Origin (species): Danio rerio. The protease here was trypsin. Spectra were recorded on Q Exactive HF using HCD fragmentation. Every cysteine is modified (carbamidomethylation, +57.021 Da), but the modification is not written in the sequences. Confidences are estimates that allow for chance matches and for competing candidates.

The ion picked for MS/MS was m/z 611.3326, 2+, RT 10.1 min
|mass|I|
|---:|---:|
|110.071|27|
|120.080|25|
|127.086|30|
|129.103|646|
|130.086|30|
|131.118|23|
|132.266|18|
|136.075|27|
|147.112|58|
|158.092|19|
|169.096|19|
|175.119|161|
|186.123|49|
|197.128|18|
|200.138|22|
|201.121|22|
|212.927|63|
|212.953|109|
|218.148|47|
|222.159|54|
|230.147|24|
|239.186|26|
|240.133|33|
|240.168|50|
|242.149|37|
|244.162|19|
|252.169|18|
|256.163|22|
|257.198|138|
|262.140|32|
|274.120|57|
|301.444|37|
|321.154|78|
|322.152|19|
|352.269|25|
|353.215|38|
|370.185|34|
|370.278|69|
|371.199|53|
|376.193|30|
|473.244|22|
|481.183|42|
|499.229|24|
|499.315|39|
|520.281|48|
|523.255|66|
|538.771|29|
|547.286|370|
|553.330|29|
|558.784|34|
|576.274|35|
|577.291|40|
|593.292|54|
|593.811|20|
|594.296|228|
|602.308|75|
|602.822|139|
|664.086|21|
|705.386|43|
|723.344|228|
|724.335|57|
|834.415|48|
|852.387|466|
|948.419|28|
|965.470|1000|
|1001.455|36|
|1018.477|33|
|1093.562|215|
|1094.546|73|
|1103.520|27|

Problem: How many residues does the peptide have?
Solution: Residues: 10.

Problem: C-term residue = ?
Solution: R = arginine.

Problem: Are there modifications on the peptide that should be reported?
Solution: No, nothing to report.

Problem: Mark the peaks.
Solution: y1 +R (175.12), y3 +NS (376.19), y4 +F (523.26), y5 +A (594.30), y6 +E (723.34), y7 +E (852.39), y8 +L (965.47), y9 +K (1093.56), y9 2+ (547.29), b2 +KK (257.20), b3 +L (370.28), b4 +E (499.32), y1-NH3 (158.09), y9-NH3 2+ (538.77), b2-H2O (239.19), b2-NH3 (240.17), b3-H2O (352.27), precursor-NH3 2+ (602.82), immonium F (120.08)

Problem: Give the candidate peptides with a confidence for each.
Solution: KKLEEAFNSR (secure, 99%)

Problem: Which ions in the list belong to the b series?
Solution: b2, b3 and b4.

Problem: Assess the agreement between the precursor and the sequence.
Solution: Error in ppm: -0.6 (calculated m/z 611.3329).

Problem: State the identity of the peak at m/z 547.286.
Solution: At m/z 547.286: y9 2+, corresponding to the last 9 residues (KLEEAFNSR), charge 2+.